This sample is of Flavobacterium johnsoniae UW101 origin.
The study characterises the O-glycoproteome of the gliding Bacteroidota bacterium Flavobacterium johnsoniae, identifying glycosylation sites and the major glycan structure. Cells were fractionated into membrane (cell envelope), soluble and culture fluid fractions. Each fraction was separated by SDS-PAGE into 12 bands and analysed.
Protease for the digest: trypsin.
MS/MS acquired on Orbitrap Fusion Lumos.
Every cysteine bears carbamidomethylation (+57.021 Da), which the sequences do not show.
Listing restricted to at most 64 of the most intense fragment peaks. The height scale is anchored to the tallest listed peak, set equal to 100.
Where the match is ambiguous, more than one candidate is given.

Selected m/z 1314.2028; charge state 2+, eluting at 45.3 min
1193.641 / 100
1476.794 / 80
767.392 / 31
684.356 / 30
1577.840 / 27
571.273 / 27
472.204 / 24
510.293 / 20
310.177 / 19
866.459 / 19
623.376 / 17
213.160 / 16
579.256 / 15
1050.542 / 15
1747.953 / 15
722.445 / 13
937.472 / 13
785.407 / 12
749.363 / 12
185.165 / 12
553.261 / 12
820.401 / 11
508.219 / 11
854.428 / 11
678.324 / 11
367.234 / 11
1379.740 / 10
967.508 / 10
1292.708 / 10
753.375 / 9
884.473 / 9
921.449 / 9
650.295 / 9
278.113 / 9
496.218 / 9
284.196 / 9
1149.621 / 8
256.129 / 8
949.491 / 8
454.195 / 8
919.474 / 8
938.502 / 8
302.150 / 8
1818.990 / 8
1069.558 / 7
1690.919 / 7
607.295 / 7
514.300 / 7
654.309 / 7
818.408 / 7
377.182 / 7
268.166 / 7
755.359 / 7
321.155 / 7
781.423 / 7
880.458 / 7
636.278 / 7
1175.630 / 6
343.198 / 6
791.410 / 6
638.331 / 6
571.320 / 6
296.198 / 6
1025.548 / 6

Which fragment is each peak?
| m/z | ion |
|---|---|
| 310.177 | y(2) |
| 510.293 | y(4) |
| 623.376 | y(5) |
| 722.445 | y(6) |
| 1025.548 | y(9) |
| 1193.641 | y(11) |
| 1292.708 | y(12) |
| 1379.740 | y(13) |
| 1476.794 | y(14) |
| 1577.840 | y(15) |
| 1690.919 | y(16) |
| 1747.953 | y(17) |
| 1818.990 | y(18) |
| 213.160 | b(2) |
| 284.196 | b(3) |
| 880.458 | b(9) |
| 937.472 | b(10) |
| 1175.630 | y(11)-H2O |
| 367.234 | b(4)-H2O |
| 514.300 | b(5)-H2O |
| 571.320 | b(6)-H2O |
| 791.410 | b(8)-H2O |
| 919.474 | b(10)-H2O |
| 185.165 | a(2) |
| 256.129 | int(PAS) |
| 268.166 | int(VPA) |
| 278.113 | int(GGY) |
| 343.198 | int(AGLT) |
| 377.182 | int(ATFG) |
| 472.204 | int(PASTD) |
| 571.273 | int(PASTDV) |

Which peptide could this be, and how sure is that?
VIATFGGYAGLTPSVPASTDVITVYK
Confidence in the match: confident
Other possibilities: none